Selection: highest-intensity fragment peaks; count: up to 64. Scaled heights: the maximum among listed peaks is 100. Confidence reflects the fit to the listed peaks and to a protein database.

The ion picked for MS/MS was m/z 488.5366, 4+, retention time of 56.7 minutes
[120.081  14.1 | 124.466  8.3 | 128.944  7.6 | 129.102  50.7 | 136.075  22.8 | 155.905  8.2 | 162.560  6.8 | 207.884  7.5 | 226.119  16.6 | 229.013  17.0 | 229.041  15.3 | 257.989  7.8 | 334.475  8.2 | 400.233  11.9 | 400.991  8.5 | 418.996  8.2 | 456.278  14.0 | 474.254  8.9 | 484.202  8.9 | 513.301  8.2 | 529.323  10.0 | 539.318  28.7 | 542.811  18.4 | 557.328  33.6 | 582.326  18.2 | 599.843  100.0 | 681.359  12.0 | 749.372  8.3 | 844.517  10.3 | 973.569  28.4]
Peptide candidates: {"KDIVTPVPQEEVKTVIR": "fairly confident"}
Modified residues: none
Elemental formula: C87H151N23O27
Theoretical neutral mass: 1950.1150 Da
Precursor error: +1.2 ppm
Bond coverage: 5 of 16
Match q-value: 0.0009
Protein: Calcium-dependent secretion activator 1 (CADPS, Q9ULU8)
Residues: 823-839
Order not shown by the fragments: K1-V4, P6-V7, P8-Q9, E11-R17
Peaks accounted for:
[120.081  14.1 none | 124.466  8.3 none | 128.944  7.6 none | 129.102  50.7 none | 136.075  22.8 none | 155.905  8.2 none | 162.560  6.8 none | 207.884  7.5 none | 226.119  16.6 b2-H2O | 229.013  17.0 none | 229.041  15.3 none | 257.989  7.8 none | 334.475  8.2 none | 400.233  11.9 y10+++ | 400.991  8.5 none | 418.996  8.2 none | 456.278  14.0 b4 | 474.254  8.9 none | 484.202  8.9 PQEE internal | 513.301  8.2 none | 529.323  10.0 none | 539.318  28.7 b5-H2O | 542.811  18.4 y9-NH3++ | 557.328  33.6 b5 | 582.326  18.2 none | 599.843  100.0 y10++ | 681.359  12.0 none | 749.372  8.3 none | 844.517  10.3 y7 | 973.569  28.4 y8]

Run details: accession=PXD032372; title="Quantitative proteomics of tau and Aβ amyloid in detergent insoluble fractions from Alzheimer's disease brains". Derived from Homo sapiens. Experimental condition: material: frontal cortex; clinical group: Alzheimer's disease. The proteins had been digested by Lys-N. Instrument: Orbitrap Eclipse (fragmentation by HCD).